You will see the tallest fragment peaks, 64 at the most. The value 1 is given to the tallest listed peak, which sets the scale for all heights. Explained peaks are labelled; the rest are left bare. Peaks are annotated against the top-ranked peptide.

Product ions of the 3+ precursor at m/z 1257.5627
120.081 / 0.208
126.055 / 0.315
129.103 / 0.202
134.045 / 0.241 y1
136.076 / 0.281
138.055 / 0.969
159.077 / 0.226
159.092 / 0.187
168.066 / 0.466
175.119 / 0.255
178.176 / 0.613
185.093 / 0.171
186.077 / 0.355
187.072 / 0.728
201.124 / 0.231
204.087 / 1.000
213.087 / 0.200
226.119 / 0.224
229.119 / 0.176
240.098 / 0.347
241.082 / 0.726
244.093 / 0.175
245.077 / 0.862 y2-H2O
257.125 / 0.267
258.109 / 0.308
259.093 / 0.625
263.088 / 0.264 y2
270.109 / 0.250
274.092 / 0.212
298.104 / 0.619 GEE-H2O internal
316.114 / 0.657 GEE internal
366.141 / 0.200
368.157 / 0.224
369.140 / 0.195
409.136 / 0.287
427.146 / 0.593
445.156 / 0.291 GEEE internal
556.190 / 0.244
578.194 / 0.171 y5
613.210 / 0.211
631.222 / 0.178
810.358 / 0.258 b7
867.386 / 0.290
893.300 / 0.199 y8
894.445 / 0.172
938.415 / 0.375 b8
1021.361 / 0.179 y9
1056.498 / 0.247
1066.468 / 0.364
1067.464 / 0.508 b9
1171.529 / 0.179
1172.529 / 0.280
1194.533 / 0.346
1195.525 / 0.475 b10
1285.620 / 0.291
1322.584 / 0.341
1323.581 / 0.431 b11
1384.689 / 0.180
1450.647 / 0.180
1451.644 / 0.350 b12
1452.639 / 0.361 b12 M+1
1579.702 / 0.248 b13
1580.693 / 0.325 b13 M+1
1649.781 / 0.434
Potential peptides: {"AAC[Carbamidomethyl]EQLHQQ[Deamidated]QQQQQEETTAATLLLQGEEEGEED": "doubtful, 30%", "AAC[Carbamidomethyl]EQLHQQQQ[Deamidated]QQQEETTAATLLLQGEEEGEED": "doubtful, 20%", "AAC[Carbamidomethyl]EQLHQQQ[Deamidated]QQQQEETTAATLLLQGEEEGEED": "doubtful, 20%", "AAC[Carbamidomethyl]EQLHQQQQQQ[Deamidated]QEETTAATLLLQGEEEGEED": "doubtful, 10%", "another sequence or form": "doubtful, 20%"}
The fragments leave the site open.
Observed mass: 3769.666 Da

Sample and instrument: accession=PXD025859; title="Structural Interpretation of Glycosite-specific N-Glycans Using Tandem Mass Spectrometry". Experimental condition: organism: Mus musculus; material: brain; treatment: hexosaminidase. Peptides were produced with trypsin as the protease. MS2 spectra: HCD, acquired on Orbitrap Fusion Lumos.